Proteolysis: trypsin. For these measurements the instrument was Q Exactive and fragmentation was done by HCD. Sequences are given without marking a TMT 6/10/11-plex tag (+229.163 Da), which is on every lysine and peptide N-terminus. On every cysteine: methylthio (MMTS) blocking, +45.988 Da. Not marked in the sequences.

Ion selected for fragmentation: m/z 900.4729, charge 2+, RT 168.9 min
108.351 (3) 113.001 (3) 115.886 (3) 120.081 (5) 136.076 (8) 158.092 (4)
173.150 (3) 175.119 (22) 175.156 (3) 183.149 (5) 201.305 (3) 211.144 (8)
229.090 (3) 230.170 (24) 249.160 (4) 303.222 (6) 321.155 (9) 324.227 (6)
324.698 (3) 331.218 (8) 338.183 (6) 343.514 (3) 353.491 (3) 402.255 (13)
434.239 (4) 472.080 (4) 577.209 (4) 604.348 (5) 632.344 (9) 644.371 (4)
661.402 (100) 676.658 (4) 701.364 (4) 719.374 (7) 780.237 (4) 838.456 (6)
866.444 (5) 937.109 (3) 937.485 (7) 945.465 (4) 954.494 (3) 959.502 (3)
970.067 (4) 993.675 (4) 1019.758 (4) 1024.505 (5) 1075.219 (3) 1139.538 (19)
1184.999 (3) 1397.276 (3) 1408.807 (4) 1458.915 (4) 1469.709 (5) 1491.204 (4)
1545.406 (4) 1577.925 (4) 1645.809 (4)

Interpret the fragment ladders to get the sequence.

Precursor: m/z 900.4729; charge: 2+; neutral mass: 1798.931 Da.

y series, read from the C-terminus, beginning at water plus a proton (19.018):
y1 175.119: +156.101 = R
y2 338.183: +163.064 = Y
y 661.402: +323.219 = a gap, not read here
y 1469.709: +808.307 = a gap, not read here
Spacing between the final y ion and MH+: 330.23 = T with the terminal +229.16

b-ion ladder, read starting at the N-terminus, from a single proton (1.007):
b1 331.218: +330.211 = T with the terminal +229.16
b2 402.255: +71.037 = A
b4 632.344: +230.089 = a gap that fits E + T, or M + V (order open)
b5 719.374: +87.030 = S
b6 866.444: +147.070 = F
b7 937.485: +71.041 = A
b8 1024.505: +87.020 = S
b9 1139.538: +115.033 = D

Sequence with mass gaps: TA(230.089 Da)SFASD(323.219 Da)YR.

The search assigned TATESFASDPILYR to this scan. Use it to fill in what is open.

230.089 Da is TE, whose residues add up to 230.090.
323.219 Da is PIL, whose residues add up to 323.221.
Its calculated mass is 1798.930 Da, and the precursor gives 1798.931.

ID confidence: confident, 99%
Peak assignments: 120.08: imm F, 136.08: imm Y, 158.09: y(1)-NH3, 175.12: y(1), 183.15: internal-PI-CO, 211.14: internal-PI, 230.17: cleaved tag, 303.22: a(1), 321.16: y(2)-NH3, 324.23: internal-PIL, 331.22: b(1), 338.18: y(2), 402.26: b(2), 434.24: y(3)-NH3, 604.35: a(4), 632.34: b(4), 644.37: y(5)-NH3, 661.40: y(5), 701.36: b(5)-H2O, 719.37: b(5), 866.44: b(6), 937.49: b(7), 1024.51: b(8), 1139.54: b(9), 1469.71: y(13)